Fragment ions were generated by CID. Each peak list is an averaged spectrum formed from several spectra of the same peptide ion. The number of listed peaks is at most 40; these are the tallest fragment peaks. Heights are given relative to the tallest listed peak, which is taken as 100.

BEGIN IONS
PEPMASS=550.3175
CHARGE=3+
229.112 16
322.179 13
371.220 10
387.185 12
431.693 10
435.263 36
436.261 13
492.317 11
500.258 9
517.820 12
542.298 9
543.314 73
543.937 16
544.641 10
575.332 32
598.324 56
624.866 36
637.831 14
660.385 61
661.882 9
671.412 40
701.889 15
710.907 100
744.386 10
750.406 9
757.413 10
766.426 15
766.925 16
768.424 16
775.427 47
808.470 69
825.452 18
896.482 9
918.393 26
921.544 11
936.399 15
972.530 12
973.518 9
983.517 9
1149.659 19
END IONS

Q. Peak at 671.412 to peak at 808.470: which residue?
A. Here the gap is 137.058, a match for histidine (H) with its residue mass of 137.059.

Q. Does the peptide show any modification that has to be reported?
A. No, none to report.

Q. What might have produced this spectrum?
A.
1. VETAVDLIHKPTGIR (prob. 99%)

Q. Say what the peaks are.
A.
- 229.11: b2
- 387.19: internal-TAVD
- 492.32: internal-LIHK
- 500.26: b5
- 517.82: y9++
- 543.31: y5
- 544.64: p-NH3+++
- 575.33: y10++
- 624.87: y11++
- 660.39: y12++
- 671.41: y6
- 710.91: y13++
- 766.43: y14-H2O++
- 766.93: y14-NH3++
- 775.43: y14++
- 808.47: y7
- 921.54: y8
- 1149.66: y10

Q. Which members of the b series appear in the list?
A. b2 and b5.

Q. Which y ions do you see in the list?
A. y5, y6, y7, y8, y9, y10, y11, y12, y13 and y14.

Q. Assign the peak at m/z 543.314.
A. The peak at m/z 543.314 is the ion y5, which here means the last 5 residues (PTGIR), charge 1+.